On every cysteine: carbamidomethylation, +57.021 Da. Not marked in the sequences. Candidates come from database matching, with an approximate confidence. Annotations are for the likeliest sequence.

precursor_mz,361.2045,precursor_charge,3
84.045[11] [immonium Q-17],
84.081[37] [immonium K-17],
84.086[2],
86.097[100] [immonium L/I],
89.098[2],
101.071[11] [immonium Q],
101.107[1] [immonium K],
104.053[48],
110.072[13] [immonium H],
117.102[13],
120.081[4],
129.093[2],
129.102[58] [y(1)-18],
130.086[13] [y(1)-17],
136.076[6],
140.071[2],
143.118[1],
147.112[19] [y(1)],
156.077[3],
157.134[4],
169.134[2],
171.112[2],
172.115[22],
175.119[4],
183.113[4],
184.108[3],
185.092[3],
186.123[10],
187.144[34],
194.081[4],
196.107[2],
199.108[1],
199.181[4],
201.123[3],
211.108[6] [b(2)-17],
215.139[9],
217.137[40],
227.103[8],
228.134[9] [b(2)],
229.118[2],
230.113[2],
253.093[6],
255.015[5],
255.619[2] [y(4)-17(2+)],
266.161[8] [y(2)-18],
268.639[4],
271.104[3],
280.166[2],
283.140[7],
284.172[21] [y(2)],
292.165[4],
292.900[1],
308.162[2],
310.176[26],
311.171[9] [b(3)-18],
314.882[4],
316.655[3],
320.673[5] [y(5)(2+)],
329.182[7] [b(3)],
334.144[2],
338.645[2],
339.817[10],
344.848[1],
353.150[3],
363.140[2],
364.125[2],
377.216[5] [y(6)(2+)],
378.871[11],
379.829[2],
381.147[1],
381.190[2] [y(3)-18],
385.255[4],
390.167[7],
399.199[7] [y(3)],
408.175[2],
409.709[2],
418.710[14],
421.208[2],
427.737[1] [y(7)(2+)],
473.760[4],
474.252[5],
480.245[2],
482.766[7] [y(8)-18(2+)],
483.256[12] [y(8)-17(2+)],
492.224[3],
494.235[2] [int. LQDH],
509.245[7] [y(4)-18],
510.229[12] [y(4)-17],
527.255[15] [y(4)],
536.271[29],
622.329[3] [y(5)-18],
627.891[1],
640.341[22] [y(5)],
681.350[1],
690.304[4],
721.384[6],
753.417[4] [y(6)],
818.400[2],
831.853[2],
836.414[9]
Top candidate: VQTLLQDHK [very strong]
PTMs: none | Calculated mass: 1080.5928 Da | Precursor error: -1.0 ppm | Bond coverage: 7 of 8 | From protein: Mitochondrial nicotinamide adenine dinucleotide transporter SLC25A51 (Slc25a51, Q5HZI9) | Measured neutral mass: 1080.592 Da | Order not shown by the fragments: V1-Q2

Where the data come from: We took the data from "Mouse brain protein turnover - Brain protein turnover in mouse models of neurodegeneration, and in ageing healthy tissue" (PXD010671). Sample from Mus musculus. Sample details: medium: heavy lysine (13C6-lysine) diet. Protease used: trypsin. The spectra come from Q Exactive, and fragmentation was by HCD.